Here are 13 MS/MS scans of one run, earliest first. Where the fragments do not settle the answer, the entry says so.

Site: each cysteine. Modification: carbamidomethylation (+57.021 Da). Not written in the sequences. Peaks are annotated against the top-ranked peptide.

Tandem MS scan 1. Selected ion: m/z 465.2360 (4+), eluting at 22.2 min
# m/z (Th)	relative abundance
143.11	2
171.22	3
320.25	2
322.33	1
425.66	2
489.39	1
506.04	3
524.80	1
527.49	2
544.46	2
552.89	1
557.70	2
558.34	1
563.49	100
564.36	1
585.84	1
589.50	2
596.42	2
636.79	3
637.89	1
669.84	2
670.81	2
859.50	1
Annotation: none made
Call: unknown

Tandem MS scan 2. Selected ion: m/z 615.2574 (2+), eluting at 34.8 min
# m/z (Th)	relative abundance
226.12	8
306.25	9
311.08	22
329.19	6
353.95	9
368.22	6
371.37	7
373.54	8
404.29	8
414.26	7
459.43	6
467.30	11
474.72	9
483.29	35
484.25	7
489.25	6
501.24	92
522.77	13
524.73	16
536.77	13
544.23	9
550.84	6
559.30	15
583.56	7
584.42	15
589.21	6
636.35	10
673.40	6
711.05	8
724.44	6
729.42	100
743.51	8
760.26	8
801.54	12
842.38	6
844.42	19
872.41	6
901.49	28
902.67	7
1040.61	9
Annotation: [(404.29, "y3"), (729.42, "y6"), (844.42, "y7"), (901.49, "y8"), (329.19, "b2"), (226.12, "y2-H2O"), (311.08, "b2-H2O"), (368.22, "b3-H2O"), (483.29, "y4-H2O or b4-H2O"), (501.24, "b4 or y4"), (902.67, "y8 isotope")]
Call: [Formyl]-YHGDPMPCPK
Certainty: 0.90
Modified residues: formylation on the N-terminus | Monoisotopic mass: 1228.5005 Da | Backbone bonds with an ion: 4 of 9 | Source protein: Complement C1s subcomponent (C1S, P09871) | Taxon: Homo sapiens | Residues the ladder does not order: Y1-H2, P5-P7, C8-K10

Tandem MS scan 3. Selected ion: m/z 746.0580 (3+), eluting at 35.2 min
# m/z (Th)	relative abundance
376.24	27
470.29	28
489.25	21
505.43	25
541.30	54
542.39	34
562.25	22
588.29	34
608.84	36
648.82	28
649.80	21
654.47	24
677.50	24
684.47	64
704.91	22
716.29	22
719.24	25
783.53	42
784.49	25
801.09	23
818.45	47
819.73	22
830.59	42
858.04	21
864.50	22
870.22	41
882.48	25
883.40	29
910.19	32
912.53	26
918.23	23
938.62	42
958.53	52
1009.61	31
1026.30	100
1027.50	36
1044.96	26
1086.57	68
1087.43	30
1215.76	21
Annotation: [(541.30, "y5"), (654.47, "y6"), (783.53, "y7"), (912.53, "y8"), (818.45, "y16++"), (882.48, "y17++"), (918.23, "y18++"), (1026.30, "y20++"), (684.47, "y20+++"), (938.62, "b10"), (1009.61, "b11"), (505.43, "b11++"), (1044.96, "b21++"), (784.49, "y7 isotope")]
Call: LASEAKPAAVAAENEEIGSHIK selected as M+1
Certainty: 0.80
Also possible: LASEAKPAAVAAEN[Deamidated]EEIGSHIK (prob. 0.10)
Deamidation and a 13C precursor both add about 1 Da.
Source protein: Talin-1 (TLN1, Q9Y490) | Taxon: Homo sapiens

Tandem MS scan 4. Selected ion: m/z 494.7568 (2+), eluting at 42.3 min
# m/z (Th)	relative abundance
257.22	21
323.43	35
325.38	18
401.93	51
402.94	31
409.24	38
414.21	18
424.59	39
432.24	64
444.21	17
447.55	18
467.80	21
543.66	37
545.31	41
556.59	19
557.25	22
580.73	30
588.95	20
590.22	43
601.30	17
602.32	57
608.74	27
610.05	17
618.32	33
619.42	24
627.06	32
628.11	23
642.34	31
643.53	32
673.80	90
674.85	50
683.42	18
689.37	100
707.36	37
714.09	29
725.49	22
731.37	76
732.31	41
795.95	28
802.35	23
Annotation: [(432.24, "y4"), (545.31, "y5"), (602.32, "y6"), (689.37, "y7"), (802.35, "y8"), (401.93, "y8++"), (444.21, "b5"), (557.25, "b6"), (414.21, "y4-H2O"), (725.49, "b8-H2O")]
Call: ADLSGIT[Formyl]GAR
Certainty: 0.85
Also possible: another sequence or form (prob. 0.15)
Modified residues: formylation on T7 | Monoisotopic mass: 987.4985 Da | Backbone bonds with an ion: 5 of 9 | Source protein: Alpha-1-antichymotrypsin (SERPINA3, P01011) | Taxon: Homo sapiens | Residues the ladder does not order: A1-D2, T7-R10

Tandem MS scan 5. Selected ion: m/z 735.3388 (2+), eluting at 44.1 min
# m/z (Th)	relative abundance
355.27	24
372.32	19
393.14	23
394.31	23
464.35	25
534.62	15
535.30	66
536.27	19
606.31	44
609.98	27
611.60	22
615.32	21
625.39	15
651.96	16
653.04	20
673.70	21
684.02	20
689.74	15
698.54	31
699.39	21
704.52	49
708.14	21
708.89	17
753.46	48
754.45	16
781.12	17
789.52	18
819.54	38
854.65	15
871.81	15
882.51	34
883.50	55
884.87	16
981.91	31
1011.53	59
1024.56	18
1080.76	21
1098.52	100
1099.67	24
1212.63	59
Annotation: [(393.14, "y3"), (464.35, "y4"), (535.30, "y5"), (606.31, "y6"), (753.46, "y7"), (882.51, "y8"), (1011.53, "y9"), (1098.52, "y10"), (1212.63, "y11"), (372.32, "b3"), (355.27, "b3-NH3"), (536.27, "y5 isotope"), (754.45, "y7 isotope"), (1099.67, "y10 isotope")]
Call: [Formyl]-TKNSEEFAAAMSR
Certainty: 0.85
Also possible: another sequence or form (prob. 0.15)
Modified residues: formylation on the N-terminus | Monoisotopic mass: 1468.6616 Da | Backbone bonds with an ion: 9 of 12 | Source protein: Apolipoprotein B-100 (APOB, P04114) | Taxon: Homo sapiens | Residues the ladder does not order: T1-K2, M11-R13

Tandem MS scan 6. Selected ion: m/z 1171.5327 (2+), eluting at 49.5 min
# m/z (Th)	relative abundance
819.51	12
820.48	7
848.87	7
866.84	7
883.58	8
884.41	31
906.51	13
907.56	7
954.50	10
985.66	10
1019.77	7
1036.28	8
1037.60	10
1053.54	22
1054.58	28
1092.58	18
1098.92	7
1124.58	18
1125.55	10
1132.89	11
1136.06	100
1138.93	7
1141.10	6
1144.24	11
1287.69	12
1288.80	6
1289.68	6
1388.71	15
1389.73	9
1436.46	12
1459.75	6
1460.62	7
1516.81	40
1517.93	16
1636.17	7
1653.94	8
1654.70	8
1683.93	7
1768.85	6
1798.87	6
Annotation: [(819.51, "y6"), (906.51, "y7"), (1053.54, "y8"), (1124.58, "y9"), (1287.69, "y10"), (1388.71, "y11"), (1459.75, "y12"), (1516.81, "y13"), (884.41, "y15++"), (985.66, "y17++"), (1036.28, "y18++"), (1092.58, "y19++"), (883.58, "b9"), (954.50, "b10"), (1289.68, "b13"), (1037.60, "b11-H2O"), (820.48, "y6 isotope"), (907.56, "y7 isotope"), (1125.55, "y9 isotope"), (1288.80, "y10 isotope"), (1389.73, "y11 isotope"), (1517.93, "y13 isotope")]
Call: SALTSDNHGATYAFSGTHYWR
Certainty: 0.99
Modified residues: none | Monoisotopic mass: 2341.0512 Da | Backbone bonds with an ion: 12 of 20 | Source protein: Hemopexin (HPX, P02790) | Taxon: Homo sapiens | Cleavage: one end was not made by the enzyme | Residues the ladder does not order: S1-A2, S5-D6, N7-H8, G16-R21

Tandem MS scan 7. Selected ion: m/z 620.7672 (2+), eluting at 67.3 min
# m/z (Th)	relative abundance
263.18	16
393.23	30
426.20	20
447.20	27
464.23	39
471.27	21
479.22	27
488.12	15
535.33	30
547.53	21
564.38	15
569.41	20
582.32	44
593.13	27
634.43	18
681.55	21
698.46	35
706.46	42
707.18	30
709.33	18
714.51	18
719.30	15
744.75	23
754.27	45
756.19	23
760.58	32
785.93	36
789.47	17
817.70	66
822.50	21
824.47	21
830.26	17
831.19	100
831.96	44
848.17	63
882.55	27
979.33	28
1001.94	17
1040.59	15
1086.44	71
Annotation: [(393.23, "y3"), (464.23, "y4"), (535.33, "y5"), (882.55, "y8"), (488.12, "b4"), (706.46, "b6"), (848.17, "b8"), (979.33, "b9"), (447.20, "y4-NH3"), (471.27, "b4-NH3"), (830.26, "b8-H2O")]
Call: [Formyl]-NSEEFAAAMSR
Certainty: 0.70
Also possible: NS[Formyl]EEFAAAMSR (prob. 0.10); another sequence or form (prob. 0.20)
Localization is not certain.

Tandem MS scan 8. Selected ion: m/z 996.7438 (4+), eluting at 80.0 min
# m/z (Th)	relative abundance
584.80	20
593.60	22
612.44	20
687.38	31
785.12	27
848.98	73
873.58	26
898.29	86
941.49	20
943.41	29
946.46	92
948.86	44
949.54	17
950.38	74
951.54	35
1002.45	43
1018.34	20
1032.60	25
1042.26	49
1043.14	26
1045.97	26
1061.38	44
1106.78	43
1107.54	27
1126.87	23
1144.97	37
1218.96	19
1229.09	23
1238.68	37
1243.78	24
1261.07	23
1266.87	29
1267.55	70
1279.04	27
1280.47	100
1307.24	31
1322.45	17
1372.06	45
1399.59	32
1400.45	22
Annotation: [(687.38, "y6"), (873.58, "y8"), (1243.78, "y12"), (848.98, "y16++"), (948.86, "y18++"), (1042.26, "y19++"), (1106.78, "y20++"), (1238.68, "y22++"), (1266.87, "y35+++"), (1144.97, "b21++"), (1399.59, "b26++"), (1218.96, "b34+++")]
Call: SVPPSASHVAPTETFTYEWTVPKEVGPTN[Deamidated]ADPVCLAK
Certainty: 0.85
Also possible: another sequence or form (prob. 0.15)
Modified residues: deamidation on N29 | Monoisotopic mass: 3982.9299 Da | Backbone bonds with an ion: 11 of 36 | Source protein: Ceruloplasmin (CP, P00450) | Taxon: Homo sapiens | Residues the ladder does not order: S1-V2, P3-F15, T16-Y17, T20-V21, P22-V25, P27-N29, A30-D31, P32-C34, L35-K37

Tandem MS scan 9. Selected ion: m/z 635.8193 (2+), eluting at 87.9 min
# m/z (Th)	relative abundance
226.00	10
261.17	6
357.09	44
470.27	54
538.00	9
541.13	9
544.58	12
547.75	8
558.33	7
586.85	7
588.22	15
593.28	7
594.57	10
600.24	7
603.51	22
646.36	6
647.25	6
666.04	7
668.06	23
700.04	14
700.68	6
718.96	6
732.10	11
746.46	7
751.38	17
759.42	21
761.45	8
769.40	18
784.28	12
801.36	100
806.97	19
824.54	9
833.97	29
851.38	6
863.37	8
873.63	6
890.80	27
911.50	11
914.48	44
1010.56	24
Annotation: [(261.17, "y2"), (801.36, "y6"), (914.48, "y7"), (357.09, "b4"), (470.27, "b5"), (911.50, "b8"), (1010.56, "b9"), (784.28, "y6-NH3")]
Call: [Formyl]-ATGVLYDYVNK
Certainty: 0.35
Also possible: another sequence or form (prob. 0.65)

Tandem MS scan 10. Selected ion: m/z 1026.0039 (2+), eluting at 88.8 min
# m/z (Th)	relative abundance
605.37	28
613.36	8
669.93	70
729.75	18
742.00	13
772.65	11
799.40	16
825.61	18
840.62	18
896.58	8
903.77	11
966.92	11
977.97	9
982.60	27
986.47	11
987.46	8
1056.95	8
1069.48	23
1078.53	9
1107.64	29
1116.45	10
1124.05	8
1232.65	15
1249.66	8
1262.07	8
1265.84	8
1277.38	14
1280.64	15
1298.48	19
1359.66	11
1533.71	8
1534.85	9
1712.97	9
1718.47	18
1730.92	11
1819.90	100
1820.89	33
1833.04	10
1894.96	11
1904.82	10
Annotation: [(772.65, "y7"), (982.60, "y9"), (605.37, "y11++"), (669.93, "y12++"), (1069.48, "b9"), (1819.90, "b16"), (896.58, "b8-NH3"), (1820.89, "b16 isotope")]
Call: [Formyl]-CQPSPDEARPLQALLDGR
Certainty: 0.35
Also possible: another sequence or form (prob. 0.65)

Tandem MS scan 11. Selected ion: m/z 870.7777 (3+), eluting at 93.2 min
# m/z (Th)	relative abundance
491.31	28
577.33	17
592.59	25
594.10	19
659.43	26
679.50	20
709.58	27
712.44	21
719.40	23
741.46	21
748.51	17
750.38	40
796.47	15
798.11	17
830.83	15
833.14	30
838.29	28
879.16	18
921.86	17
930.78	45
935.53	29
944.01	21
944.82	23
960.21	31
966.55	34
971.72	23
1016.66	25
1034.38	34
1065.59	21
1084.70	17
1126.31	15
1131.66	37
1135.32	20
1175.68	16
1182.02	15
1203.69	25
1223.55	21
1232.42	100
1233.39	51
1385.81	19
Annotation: [(592.59, "y5"), (679.50, "y6"), (750.38, "y7"), (935.53, "y9"), (1203.69, "b10"), (709.58, "b12++"), (838.29, "b14++"), (930.78, "b16++"), (1232.42, "b22++")]
Call: DKAQNLYQELLTQEGQASFQGLK selected as M+1
Certainty: 0.45
Also possible: DKAQNLYQELLTQ[Deamidated]EGQASFQGLK (prob. 0.15); DKAQN[Deamidated]LYQELLTQEGQASFQGLK (prob. 0.10); DKAQNLYQ[Deamidated]ELLTQEGQASFQGLK (prob. 0.10); another sequence or form (prob. 0.20)

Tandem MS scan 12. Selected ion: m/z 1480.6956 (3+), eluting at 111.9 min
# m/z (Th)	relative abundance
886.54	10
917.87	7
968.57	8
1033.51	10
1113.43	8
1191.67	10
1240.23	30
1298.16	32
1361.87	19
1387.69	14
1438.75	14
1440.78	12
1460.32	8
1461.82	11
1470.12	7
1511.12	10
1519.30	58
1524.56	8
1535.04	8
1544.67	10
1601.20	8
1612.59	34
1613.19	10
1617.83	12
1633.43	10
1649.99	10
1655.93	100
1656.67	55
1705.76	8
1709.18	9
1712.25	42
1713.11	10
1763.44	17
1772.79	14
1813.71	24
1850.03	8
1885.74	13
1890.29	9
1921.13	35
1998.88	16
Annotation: [(1033.51, "y8"), (1191.67, "y10"), (1387.69, "y12"), (1524.56, "y13"), (886.54, "y15++"), (1361.87, "y23++"), (1519.30, "y26++"), (1612.59, "y27++"), (1655.93, "y28++"), (1712.25, "y29++"), (1813.71, "y31++"), (1921.13, "y33++"), (1113.43, "b11-NH3")]
Call: TGQEALSQTTISWAPFQ[Deamidated]DTSEYIISCHPVGTDEEPLQFR
Certainty: 0.20
Also possible: TGQEALSQTTISWAPFQDTSEYIISCHPVGTDEEPLQ[Deamidated]FR (prob. 0.10); another sequence or form (prob. 0.70)
Localization is not certain.

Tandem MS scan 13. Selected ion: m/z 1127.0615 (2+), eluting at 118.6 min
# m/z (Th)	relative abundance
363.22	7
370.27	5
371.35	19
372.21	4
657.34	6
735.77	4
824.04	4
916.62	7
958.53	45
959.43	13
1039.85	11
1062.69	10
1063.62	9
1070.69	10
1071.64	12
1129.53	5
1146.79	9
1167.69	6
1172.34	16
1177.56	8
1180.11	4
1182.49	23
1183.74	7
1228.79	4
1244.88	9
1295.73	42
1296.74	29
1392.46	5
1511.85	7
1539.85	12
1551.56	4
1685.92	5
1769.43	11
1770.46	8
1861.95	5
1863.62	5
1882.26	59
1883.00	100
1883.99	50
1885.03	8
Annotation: [(371.35, "y3"), (958.53, "y8"), (1071.64, "y9"), (1685.92, "y14"), (1182.49, "b10"), (1295.73, "b11"), (1539.85, "b13"), (1883.00, "b16"), (1167.69, "y10-NH3"), (1511.85, "a13"), (372.21, "y3 isotope"), (959.43, "y8 isotope"), (1296.74, "b11 isotope"), (1883.99, "b16 isotope")]
Call: [Formyl]-ALEILQEEDLIDEDDIPVR
Certainty: 0.40
Also possible: another sequence or form (prob. 0.60)

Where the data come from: This one is from Homo sapiens. Protein digestion was performed with trypsin. Instrument and fragmentation method: LTQ Orbitrap Elite, CID. Fragments were measured at unit resolution, so match them within 0.5 m/z.